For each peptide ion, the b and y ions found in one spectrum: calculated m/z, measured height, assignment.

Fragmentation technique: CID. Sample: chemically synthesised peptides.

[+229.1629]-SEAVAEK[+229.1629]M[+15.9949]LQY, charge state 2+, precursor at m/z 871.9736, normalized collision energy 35
446.2448 21 b2
517.2819 21 b3
587.3476 21 b7^2+
616.3503 29 b4
660.8653 25 b8^2+
687.3875 17 b5
717.4073 96 b9^2+
781.4366 100 b10^2+
816.4301 29 b6
927.5171 17 y5
1056.5597 12 y6
1127.5968 21 y7
1173.6880 8 b7
1226.6653 8 y8
1297.7024 12 y9

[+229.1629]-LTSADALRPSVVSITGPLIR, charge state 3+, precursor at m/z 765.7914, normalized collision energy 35
343.2543 11 b1
401.2871 1 y3
444.3019 4 b2
498.3398 2 y4
527.8346 4 y10^2+
529.3138 25 b8^2+
531.3340 4 b3
555.3613 6 y5
571.3506 3 y11^2+
577.8402 1 b9^2+
602.3711 6 b4
619.8770 3 y12^2+
621.3562 2 b10^2+
656.4090 11 y6
670.8904 4 b11^2+
697.9276 4 y13^2+
717.3980 94 b5
720.4246 17 b12^2+
754.4696 7 y14^2+
769.4930 3 y7
788.4351 15 b6
789.9882 100 y15^2+
820.4827 6 b14^2+
856.5251 16 y8
871.0065 7 b15^2+
883.0201 4 y17^2+
899.5172 15 b16^2+
901.5192 8 b7
926.5362 7 y18^2+
948.0436 4 b17^2+
955.5935 12 y9
977.0600 18 y19^2+
1004.5856 27 b18^2+
1054.6619 4 y10
1057.6204 2 b8
1061.1277 12 b19^2+
1141.6940 2 y11
1238.7467 35 y12

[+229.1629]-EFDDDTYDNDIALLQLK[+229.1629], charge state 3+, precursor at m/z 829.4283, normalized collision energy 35
359.2128 17 b1
365.7549 3 y4^2+
376.2757 100 y1
422.2969 1 y5^2+
457.8155 6 y6^2+
489.3598 65 y2
506.2812 5 b2
514.3575 3 y7^2+
571.8710 6 y8^2+
617.4184 79 y3
621.3082 4 b3
628.8924 4 y9^2+
686.4059 14 y10^2+
730.5024 59 y4
736.3351 21 b4
767.9376 13 y11^2+
818.4614 9 y12^2+
843.5865 12 y5
851.3621 4 b5
875.9749 6 y13^2+
914.6236 17 y6
933.4883 3 y14^2+
952.4097 6 b6
991.0018 8 y15^2+
1027.7076 6 y7
1064.5360 3 y16^2+
1115.4730 6 b7
1142.7346 3 y8
1230.5000 4 b8
1256.7776 1 y9
1344.5430 3 b9
1371.8044 1 y10
1459.5698 6 b10
1572.6539 6 b11
1643.6910 6 b12
1756.7751 1 b13

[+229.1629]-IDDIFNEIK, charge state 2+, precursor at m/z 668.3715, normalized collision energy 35
260.1969 17 y2
343.2543 8 b1
389.2395 2 y3
458.2812 19 b2
503.2824 6 y4
573.3082 74 b3
650.3508 9 y5
686.3922 64 b4
763.4349 35 y6
833.4606 56 b5
878.4618 12 y7
947.5035 29 b6
993.4888 5 y8
1076.5461 100 b7
1189.6302 29 b8

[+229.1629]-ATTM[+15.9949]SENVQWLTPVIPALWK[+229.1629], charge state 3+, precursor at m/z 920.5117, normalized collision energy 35
301.2073 5 b1
376.2757 25 y1
402.2550 4 b2
422.2681 5 y5^2+
478.8102 4 y6^2+
528.3444 8 y7^2+
562.3550 19 y2
576.8707 32 y8^2+
627.3946 16 y9^2+
650.3381 4 b4
675.4391 15 y3
683.9366 3 y10^2+
737.3701 4 b5
746.4763 7 y4
776.9763 7 y11^2+
841.0056 5 y12^2+
843.5290 95 y5
866.4127 12 b6
890.5398 11 y13^2+
947.5612 1 y14^2+
956.6130 11 y6
980.4556 5 b7
1055.6815 7 y7
1079.5240 16 b8
1152.7343 100 y8
1179.6401 3 y18^2+
1207.5826 29 b9
1230.1639 1 y19^2+
1253.7819 26 y9
1366.8660 4 y10
1393.6620 8 b10
1506.7460 8 b11
1607.7937 19 b12

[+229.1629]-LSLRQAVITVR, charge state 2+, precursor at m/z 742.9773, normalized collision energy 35
274.1874 7 y2
343.2543 22 b1
375.2350 4 y3
414.2687 2 b5^2+
430.2863 16 b2
449.7872 7 b6^2+
471.7958 4 y8^2+
488.3191 7 y4
499.3214 22 b7^2+
528.3378 11 y9^2+
543.3704 13 b3
555.8635 7 b8^2+
571.8538 11 y10^2+
587.3875 13 y5
606.3873 87 b9^2+
655.9215 100 b10^2+
658.4246 27 y6
699.4715 38 b4
786.4832 42 y7
827.5300 7 b5
898.5671 4 b6
942.5844 4 y8
997.6356 18 b7
1055.6683 2 y9
1110.7196 36 b8
1142.7004 7 y10
1211.7673 22 b9
1310.8357 84 b10